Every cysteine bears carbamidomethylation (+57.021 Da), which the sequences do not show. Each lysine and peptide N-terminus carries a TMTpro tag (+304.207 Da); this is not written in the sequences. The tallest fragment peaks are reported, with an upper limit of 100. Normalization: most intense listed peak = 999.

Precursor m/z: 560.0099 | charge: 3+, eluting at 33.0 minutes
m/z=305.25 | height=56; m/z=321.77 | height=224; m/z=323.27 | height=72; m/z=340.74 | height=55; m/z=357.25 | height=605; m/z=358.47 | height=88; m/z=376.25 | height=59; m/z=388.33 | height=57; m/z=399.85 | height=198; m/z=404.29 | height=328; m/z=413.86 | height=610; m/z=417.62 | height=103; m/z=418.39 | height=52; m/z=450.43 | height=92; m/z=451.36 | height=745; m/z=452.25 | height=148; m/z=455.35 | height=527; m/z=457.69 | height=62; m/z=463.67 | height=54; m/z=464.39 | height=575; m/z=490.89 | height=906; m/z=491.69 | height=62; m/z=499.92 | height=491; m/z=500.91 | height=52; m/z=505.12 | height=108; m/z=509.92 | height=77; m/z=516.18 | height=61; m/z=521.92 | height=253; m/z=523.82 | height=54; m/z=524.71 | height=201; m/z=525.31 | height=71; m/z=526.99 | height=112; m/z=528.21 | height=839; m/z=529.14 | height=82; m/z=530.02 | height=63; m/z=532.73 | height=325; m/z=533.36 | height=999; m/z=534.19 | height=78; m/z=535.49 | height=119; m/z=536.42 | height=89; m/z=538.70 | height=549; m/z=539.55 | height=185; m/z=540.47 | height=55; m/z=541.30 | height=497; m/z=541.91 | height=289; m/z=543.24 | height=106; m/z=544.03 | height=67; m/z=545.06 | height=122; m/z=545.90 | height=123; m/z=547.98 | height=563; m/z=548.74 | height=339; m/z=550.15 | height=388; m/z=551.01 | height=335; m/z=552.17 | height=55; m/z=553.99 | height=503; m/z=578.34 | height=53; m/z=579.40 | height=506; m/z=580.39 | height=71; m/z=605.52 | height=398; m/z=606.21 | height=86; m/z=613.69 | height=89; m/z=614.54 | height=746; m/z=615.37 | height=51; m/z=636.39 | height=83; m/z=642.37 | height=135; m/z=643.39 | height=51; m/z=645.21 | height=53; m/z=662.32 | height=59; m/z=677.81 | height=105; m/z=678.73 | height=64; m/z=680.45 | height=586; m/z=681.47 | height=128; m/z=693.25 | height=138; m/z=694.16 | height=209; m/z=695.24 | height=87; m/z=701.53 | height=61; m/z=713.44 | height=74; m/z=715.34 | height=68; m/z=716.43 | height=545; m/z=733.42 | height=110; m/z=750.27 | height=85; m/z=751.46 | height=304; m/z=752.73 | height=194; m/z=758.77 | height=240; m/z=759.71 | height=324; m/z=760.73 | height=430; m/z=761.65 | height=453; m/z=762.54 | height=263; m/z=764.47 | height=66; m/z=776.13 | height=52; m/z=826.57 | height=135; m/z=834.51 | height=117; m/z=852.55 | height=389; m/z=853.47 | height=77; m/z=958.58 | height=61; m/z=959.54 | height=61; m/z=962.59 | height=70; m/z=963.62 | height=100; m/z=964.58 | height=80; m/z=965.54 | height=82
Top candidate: TVHAITATQK
ID confidence: confident
PTMs: only the fixed ones
Formula: C62[13C]14H130N16[15N]4O21
Monoisotopic mass: 1677.0070 Da
Precursor error: +0.5 ppm
Bond coverage: 7 of 9
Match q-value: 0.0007
Protein: Glyceraldehyde-3-phosphate dehydrogenase (GAPDH, P04406)
Location: 177-186
Order not fixed by the main ion series: T1-H3
Ion assignments: {"b3²⁺": 321.77, "b4²⁺": 357.25, "b5²⁺": 413.86, "y1": 451.36, "y1 M+1": 452.25, "b6²⁺": 464.39, "b7²⁺": 499.92, "precursor-H2O³⁺": 553.99, "y2": 579.40, "y2 M+1": 580.39, "b9²⁺ or a3": 614.54, "b3": 642.37, "b3 M+1": 643.39, "y3": 680.45, "y3 M+1": 681.47, "b4": 713.44, "y4-H2O": 733.42, "y4": 751.46, "b5": 826.57, "y5": 852.55, "y5 M+1": 853.47, "y6": 965.54}

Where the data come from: Sample origin: Homo sapiens. The study tested whether extending the post-mortem interval from 12 to 18 hours changes transcript and protein abundance in human donor retinas. Paired eyes from 7 donors were used: the right eye retina was preserved at 12 hours and the left eye at 18 hours. Proteins were measured by TMTpro 16-plex quantitative proteomics, with all samples in one multiplex split into high-pH fractions. Experimental condition: material: retina (macular punch inferior to fovea); mixed in multiplex: post-mortem interval 12 h and 18 h, 7 donors; fraction: high pH fraction 25% acetonitrile. The peptides come from proteins digested with trypsin. The instrument in this experiment was Orbitrap Eclipse; ions were fragmented by CID. Low-resolution MS/MS; allow 0.5 m/z on fragment masses.